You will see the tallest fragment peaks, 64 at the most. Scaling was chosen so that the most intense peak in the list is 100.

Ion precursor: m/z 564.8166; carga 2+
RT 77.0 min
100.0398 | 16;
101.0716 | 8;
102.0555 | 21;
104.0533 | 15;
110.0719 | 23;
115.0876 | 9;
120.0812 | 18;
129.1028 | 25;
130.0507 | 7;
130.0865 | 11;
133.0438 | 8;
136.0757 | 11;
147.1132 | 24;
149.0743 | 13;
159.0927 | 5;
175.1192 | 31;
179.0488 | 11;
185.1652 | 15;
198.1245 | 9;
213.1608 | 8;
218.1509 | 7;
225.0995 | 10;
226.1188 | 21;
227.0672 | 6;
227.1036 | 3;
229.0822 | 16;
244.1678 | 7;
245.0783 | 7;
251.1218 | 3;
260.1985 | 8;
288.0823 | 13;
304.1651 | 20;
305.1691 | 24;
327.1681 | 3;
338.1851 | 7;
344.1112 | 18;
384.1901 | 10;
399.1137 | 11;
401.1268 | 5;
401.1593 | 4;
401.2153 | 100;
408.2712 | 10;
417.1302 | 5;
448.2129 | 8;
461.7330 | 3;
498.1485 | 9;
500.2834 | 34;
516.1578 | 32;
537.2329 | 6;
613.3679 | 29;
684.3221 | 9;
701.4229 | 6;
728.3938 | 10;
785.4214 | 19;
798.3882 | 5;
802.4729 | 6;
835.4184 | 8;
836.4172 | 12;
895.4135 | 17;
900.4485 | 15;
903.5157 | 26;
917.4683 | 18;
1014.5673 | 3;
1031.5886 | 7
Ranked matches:
1. PQTTLEQLAK | 90%
Theoretical neutral mass: 1127.6186 Da | Explained intensity: 20% | Backbone bonds with an ion: 7 of 9 | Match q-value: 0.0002 | Residues whose order the peaks leave open: L5-Q7
Annotation: y8 (903.5157), y1-H2O (129.1028), y1 (147.1132), Imm-E (102.0555), b2 (226.1188), y1-NH3 (130.0865), a2 (198.1245), Imm-Q (101.0716), y2 (218.1509), y9 (1031.5886), y7 (802.4729), y6 (701.4229), b7 (798.3882), b3 (327.1681)

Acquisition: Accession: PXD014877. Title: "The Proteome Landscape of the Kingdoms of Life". Experimental condition: organism: Gallus gallus; fraction: high-pH fraction 7. Enzyme used for proteolysis: trypsin. Setup: Q Exactive, HCD.